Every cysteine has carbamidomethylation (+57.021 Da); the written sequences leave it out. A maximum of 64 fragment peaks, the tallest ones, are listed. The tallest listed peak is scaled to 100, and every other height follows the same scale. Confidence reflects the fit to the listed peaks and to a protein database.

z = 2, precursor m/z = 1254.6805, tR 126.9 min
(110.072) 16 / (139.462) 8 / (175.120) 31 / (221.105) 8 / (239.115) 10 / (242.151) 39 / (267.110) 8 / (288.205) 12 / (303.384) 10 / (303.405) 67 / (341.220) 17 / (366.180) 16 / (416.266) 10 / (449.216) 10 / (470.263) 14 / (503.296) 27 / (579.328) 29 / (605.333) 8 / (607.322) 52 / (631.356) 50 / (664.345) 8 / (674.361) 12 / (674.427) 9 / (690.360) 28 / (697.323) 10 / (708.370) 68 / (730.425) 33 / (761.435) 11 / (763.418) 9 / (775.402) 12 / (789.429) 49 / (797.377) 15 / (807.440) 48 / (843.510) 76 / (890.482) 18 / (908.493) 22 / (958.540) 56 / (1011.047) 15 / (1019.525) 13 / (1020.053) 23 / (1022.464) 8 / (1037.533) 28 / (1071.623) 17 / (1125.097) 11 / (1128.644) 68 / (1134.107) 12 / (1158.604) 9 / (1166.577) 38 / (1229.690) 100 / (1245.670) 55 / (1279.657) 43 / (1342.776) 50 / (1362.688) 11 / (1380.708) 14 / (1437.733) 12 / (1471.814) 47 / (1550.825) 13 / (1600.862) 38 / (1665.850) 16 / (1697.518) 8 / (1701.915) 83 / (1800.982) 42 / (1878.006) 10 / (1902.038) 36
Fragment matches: imm(H) at 110.072 | y1 at 175.120 | int(HT-H2O) at 221.105 | int(HT) at 239.115 | b2 at 242.151 | int(EH) at 267.110 | y2 at 288.205 | b3 at 341.220 | int(VEH) at 366.180 | y3 at 416.266 | b4 at 470.263 | y4 at 503.296 | a5 at 579.328 | b5 at 607.322 | y5 at 631.356 | b6-H2O at 690.360 | b6 at 708.370 | y6 at 730.425 | b7-H2O at 789.429 | b7 at 807.440 | y7 at 843.510 | b8-H2O at 890.482 | b8 at 908.493 | y8 at 958.540 | y18-H2O(2+) at 1011.047 | b9-H2O at 1019.525 | y18(2+) at 1020.053 | b9 at 1037.533 | y9 at 1071.623 | y20-H2O(2+) at 1125.097 | y10 at 1128.644 | y20(2+) at 1134.107 | b21-H2O(2+) at 1158.604 | b10 at 1166.577 | y11 at 1229.690 | parent-H2O(2+) at 1245.670 | b11 at 1279.657 | y12 at 1342.776 | b12-H2O at 1362.688 | b12 at 1380.708 | b13 at 1437.733 | y13 at 1471.814 | b14 at 1550.825 | y14 at 1600.862 | b15 at 1665.850 | y15 at 1701.915 | y16 at 1800.982 | b17 at 1878.006 | y17 at 1902.038
Peptide: LQVEHTVTEEITGIDLVQSQIR (high)
Mods: none
Formula: C108H182N30O38
Explained intensity: 88%
Bond coverage: 20 of 21
From protein: Pyruvate carboxylase (Pcb, Q0E9E2)
Protein positions: 331-352
Measured neutral mass: 2507.346 Da

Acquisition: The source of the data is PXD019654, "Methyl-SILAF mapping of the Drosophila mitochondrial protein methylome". Sample from Drosophila melanogaster. Protein cleavage by trypsin. Fragmented using HCD.